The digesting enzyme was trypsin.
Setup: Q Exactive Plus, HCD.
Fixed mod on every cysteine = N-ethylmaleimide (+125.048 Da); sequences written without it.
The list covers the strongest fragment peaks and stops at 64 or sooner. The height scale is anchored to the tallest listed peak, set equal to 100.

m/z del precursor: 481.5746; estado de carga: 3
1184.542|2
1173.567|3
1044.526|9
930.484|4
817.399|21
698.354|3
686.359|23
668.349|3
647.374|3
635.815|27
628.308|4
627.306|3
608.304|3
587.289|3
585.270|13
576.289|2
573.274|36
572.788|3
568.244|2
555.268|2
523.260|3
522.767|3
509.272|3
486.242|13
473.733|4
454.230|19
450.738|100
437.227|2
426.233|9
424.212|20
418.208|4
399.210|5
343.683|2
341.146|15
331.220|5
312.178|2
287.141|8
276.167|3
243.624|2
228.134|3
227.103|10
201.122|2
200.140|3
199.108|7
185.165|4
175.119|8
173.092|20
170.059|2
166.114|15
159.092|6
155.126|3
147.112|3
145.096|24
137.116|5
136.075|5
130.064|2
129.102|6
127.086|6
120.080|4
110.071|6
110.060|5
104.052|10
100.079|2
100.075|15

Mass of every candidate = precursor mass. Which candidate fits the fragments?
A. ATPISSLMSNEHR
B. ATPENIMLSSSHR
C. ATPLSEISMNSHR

Result: B, ATPENIMLSSSHR. b and y ions that find a matching peak: 7 for A, 17 for B and 7 for C.

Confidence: 99%
Explained peaks: [(175.119, "y1"), (312.178, "y2"), (399.210, "y3"), (486.242, "y4"), (243.624, "y4++"), (573.274, "y5"), (287.141, "y5++"), (686.359, "y6"), (343.683, "y6++"), (817.399, "y7"), (930.484, "y8"), (1044.526, "y9"), (522.767, "y9++"), (1173.567, "y10"), (587.289, "y10++"), (635.815, "y11++"), (424.212, "y11+++"), (173.092, "b2"), (555.268, "y5-H2O"), (668.349, "y6-H2O"), (627.306, "y11-NH3++"), (608.304, "b6-H2O"), (145.096, "a2"), (199.108, "internal-TP"), (200.140, "internal-NI-CO"), (201.122, "internal-LS"), (227.103, "internal-PE"), (228.134, "internal-NI"), (341.146, "internal-PEN"), (454.230, "internal-PENI"), (585.270, "internal-PENIM"), (698.354, "internal-PENIML"), (104.052, "immonium M"), (110.071, "immonium H")]